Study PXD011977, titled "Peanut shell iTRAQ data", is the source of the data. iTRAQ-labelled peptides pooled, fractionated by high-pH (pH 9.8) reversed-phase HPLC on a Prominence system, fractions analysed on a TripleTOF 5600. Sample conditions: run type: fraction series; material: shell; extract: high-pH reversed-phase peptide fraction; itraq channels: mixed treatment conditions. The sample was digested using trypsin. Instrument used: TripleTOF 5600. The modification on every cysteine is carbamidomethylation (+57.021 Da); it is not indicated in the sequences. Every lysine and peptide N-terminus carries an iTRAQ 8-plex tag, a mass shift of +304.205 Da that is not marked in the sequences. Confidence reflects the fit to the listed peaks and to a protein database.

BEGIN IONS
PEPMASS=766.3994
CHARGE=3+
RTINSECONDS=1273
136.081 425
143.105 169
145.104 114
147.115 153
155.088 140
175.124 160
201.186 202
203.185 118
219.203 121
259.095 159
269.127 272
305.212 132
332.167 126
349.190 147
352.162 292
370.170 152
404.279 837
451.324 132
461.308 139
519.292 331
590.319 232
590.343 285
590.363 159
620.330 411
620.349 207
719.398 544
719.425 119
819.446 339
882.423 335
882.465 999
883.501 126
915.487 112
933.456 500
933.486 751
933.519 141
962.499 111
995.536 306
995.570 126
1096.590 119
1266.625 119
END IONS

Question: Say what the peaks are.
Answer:
305.212  whole tag
370.170  internal PGNT
404.279  b1
461.308  b2
519.292  y5
590.343  b3
620.330  y6
719.398  y7
819.446  b5
882.465  y8
915.487  b6-H2O
933.486  b6
995.536  y9
1096.590  y10

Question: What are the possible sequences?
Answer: VGETQNPGNTLYVTGLSSR
Confidence in the match: 99%

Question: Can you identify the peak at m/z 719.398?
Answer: m/z 719.398 is y7: the last 7 residues (VTGLSSR), charge 1+.

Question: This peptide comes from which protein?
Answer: RRM domain-containing protein (Ahy_Scaffold1g107168, A0A444WUP1), residues 64 to 82.